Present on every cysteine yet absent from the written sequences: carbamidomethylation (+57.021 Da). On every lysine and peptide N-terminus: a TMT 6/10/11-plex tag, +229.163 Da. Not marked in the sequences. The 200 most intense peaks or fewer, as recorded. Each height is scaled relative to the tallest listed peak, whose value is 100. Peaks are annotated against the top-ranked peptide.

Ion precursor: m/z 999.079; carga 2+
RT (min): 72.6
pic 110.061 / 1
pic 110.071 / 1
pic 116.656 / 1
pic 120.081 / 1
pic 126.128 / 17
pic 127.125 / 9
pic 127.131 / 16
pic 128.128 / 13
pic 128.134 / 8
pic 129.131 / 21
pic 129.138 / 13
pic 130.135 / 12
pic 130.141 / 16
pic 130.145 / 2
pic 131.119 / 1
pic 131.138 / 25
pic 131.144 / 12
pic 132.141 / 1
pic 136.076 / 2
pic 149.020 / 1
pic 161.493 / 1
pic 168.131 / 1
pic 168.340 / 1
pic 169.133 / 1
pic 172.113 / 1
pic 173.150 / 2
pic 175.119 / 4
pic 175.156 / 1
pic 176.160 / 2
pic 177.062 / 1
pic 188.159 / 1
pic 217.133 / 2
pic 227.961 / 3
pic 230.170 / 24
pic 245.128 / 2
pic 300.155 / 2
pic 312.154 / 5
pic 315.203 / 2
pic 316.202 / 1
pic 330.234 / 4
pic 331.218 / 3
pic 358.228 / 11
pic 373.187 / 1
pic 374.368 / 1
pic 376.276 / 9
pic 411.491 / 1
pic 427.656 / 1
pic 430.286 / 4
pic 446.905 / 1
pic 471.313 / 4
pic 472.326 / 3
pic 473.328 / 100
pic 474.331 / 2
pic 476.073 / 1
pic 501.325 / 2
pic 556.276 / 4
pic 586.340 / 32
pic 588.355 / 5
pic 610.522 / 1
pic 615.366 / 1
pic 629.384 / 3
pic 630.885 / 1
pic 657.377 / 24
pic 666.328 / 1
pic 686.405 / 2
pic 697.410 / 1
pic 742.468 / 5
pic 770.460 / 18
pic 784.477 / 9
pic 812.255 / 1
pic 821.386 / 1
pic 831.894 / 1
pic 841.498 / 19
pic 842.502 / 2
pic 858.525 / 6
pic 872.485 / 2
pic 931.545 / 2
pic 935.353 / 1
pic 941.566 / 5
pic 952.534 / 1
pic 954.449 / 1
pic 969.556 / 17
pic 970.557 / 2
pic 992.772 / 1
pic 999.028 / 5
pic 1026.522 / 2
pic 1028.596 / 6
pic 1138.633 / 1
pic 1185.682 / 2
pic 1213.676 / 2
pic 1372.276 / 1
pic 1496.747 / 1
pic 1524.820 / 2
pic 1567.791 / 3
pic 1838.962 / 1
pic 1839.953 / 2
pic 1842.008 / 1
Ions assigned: 376.276: y1 +K | 473.328: y2 +P | 588.355: y3 +D | 784.477: y5 +PV | 931.545: y6 +F | 1028.596: y7 +P | 358.228: b1 +Q | 471.313: b2 +L | 586.340: b3 +D | 657.377: b4 +A | 770.460: b5 +I | 841.498: b6 +A | 969.556: b7 +Q | 1213.676: b9 +PF | 1524.820: b12 +PVD | 697.410: y11-H2O^2 | 952.534: b7-NH3 | 330.234: a1 | 629.384: a4 | 742.468: a5 | 941.566: a7 | 1185.682: a9 | 217.133: internal PF-CO | 245.128: internal PF | 300.155: internal LDA | 312.154: internal PVD | 373.187: internal QPF | 556.276: internal PFPVD | 120.081: F immonium | 230.170: whole tag | 126.128: tag reporter | 127.125: tag reporter | 127.131: tag reporter | 128.128: tag reporter | 128.134: tag reporter | 129.131: tag reporter | 129.138: tag reporter | 130.135: tag reporter | 130.141: tag reporter | 130.145: tag reporter | 131.138: tag reporter | 131.144: tag reporter | 132.141: tag reporter M+1 | 474.331: y2 M+1 | 842.502: b6 M+1 | 970.557: b7 M+1
Ranking:
1. QLDAIAQPFPVDPK (confidence 0.99)
PTMs: only the fixed ones | Monoisotopic mass: 1996.1399 Da | Matched intensity: 85% | Bonds covered: 12 of 13 | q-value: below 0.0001

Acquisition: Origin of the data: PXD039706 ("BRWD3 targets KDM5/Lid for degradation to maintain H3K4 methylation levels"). Source organism: Drosophila melanogaster. The sample: material: embryos; time: 18-24 h after egg laying; extract: anti-HA immunoprecipitation; mixed conditions: BRWD3-HA IP and Oregon-R control IP, 3 replicates each. The protein sample was treated with trypsin for digestion. Precursors were fragmented using HCD; instrument: Orbitrap Fusion.